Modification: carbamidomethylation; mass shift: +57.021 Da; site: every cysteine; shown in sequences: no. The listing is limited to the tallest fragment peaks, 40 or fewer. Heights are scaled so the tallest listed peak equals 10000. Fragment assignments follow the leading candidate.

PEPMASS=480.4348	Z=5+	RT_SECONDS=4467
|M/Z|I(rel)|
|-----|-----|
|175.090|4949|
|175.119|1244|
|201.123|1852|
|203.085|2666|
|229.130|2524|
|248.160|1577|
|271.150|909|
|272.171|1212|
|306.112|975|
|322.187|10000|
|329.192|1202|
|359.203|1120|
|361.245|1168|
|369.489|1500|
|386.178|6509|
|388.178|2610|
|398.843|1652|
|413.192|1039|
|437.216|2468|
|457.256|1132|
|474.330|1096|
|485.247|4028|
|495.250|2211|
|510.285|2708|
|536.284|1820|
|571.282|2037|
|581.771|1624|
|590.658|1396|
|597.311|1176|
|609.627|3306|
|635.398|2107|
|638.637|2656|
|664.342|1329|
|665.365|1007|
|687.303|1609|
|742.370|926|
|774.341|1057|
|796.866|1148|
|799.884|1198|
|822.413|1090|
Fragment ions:
- y1, 175.12
- b2, 271.15
- y2, 322.19
- b3, 386.18
- y3, 437.22
- a4, 457.26
- b4, 485.25
- y12^3, 495.25
- y4, 536.28
- y14^3, 571.28
- y10-H2O^2, 581.77
- y15^3, 609.63
- y16^3, 638.64
- y5, 664.34
- b6, 687.30
- y12^2, 742.37
- y13^2, 799.88
- y7, 822.41
Best match: NRDVSDLDFRDKDGTQVDFR
How sure: 0.99
Mods: none
Molecular formula: C100H156N32O37
Calculated mass: 2397.1309 Da
Intensity explained: 55%
Bond coverage: 13 of 19
Protein match: RNA-binding protein 6 (RBM6, P78332)
Position in protein: 217-236
Protein's organism: Homo sapiens
Order not fixed by the main ion series: N1-R2, F9-D13, G14-T15

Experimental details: The biological source of the sample is Homo sapiens. Experimental condition: strain: HEK293T; material: cells. The proteins had been digested by trypsin. Acquired with HCD fragmentation.